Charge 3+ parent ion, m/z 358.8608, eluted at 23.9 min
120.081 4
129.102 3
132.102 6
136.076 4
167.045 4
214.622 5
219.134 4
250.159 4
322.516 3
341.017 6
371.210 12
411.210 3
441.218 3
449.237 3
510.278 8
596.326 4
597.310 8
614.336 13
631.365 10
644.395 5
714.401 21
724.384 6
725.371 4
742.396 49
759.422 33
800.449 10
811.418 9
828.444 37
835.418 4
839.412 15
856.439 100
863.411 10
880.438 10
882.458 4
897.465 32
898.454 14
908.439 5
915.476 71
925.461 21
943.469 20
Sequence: DRRVSQNSL (prob. 0.99)
Formula: C42H75N17O16
Calculated monoisotopic mass: 1073.5578 Da
Share of listed intensity explained: 67%
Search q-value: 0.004
Species: Homo sapiens
Identified fragments: 132.102 [y1], 214.622 [b3++], 219.134 [y2], 411.210 [b3-NH3], 510.278 [b4-NH3], 596.326 [b5-H2O], 597.310 [b5-NH3], 614.336 [b5], 714.401 [a6], 724.384 [b6-H2O], 725.371 [b6-NH3], 742.396 [b6], 828.444 [a7], 839.412 [b7-NH3], 856.439 [b7], 915.476 [a8], 925.461 [b8-H2O], 943.469 [b8]

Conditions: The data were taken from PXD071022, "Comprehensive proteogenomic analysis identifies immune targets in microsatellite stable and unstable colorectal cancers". The origin of the sample is Homo sapiens. The sample: material: primary tumor tissue (colon); clinical group: colorectal adenocarcinoma; extract: HLA class I peptides (W6/32 immunoprecipitation). The peptides were not produced by a protease digestion step. Acquisition instrument: Orbitrap Ascend.